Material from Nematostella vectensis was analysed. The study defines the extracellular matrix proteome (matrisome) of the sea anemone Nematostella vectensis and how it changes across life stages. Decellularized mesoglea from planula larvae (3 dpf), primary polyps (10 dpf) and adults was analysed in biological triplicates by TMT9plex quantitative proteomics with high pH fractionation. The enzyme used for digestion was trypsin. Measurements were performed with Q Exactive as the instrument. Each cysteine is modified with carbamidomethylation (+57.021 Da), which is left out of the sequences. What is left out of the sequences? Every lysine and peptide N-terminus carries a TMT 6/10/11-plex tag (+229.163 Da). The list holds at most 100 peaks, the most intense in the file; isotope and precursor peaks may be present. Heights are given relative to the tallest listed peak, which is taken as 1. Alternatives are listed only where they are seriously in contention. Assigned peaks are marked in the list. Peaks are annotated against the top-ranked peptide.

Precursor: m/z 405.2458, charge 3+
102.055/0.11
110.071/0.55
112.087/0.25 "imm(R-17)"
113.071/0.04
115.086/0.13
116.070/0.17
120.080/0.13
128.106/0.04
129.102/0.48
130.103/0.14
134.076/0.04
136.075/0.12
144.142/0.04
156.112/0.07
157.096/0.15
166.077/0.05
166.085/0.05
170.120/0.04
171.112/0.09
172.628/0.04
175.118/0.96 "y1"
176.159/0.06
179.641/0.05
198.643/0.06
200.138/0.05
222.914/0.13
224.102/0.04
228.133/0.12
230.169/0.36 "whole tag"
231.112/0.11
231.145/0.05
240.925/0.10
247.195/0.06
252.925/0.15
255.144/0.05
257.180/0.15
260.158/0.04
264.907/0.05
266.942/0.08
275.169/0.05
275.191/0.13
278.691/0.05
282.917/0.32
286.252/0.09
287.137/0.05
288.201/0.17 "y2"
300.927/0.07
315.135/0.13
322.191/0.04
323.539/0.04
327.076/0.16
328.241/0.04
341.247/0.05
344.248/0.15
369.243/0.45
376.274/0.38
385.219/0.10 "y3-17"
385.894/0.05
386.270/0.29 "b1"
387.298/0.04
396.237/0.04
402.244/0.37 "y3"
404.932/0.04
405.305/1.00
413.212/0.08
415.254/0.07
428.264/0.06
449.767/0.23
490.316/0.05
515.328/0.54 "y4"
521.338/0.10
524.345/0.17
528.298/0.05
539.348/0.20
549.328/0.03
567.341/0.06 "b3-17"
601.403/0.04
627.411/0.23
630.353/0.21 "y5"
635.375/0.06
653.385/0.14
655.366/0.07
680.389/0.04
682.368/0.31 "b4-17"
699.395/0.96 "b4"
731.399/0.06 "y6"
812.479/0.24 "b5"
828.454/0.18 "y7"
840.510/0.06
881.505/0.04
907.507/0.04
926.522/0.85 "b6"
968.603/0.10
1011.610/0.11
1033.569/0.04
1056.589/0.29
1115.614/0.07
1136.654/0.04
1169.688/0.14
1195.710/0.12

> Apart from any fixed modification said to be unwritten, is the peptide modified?
No modification to report.

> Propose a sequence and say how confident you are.
#1 RPTDLNIR (prob. 99%)

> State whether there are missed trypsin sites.
It has none.

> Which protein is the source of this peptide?
Trypsin-containing gene product A (trypsin A, A0A1T4JH19), residues 384 to 391 (other genes whose proteins hold it: 1).

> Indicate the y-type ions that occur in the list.
y1, y2, y3, y4, y5, y6 and y7.

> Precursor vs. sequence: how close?
The calculated m/z is 405.2453, so the error is +1.2 ppm.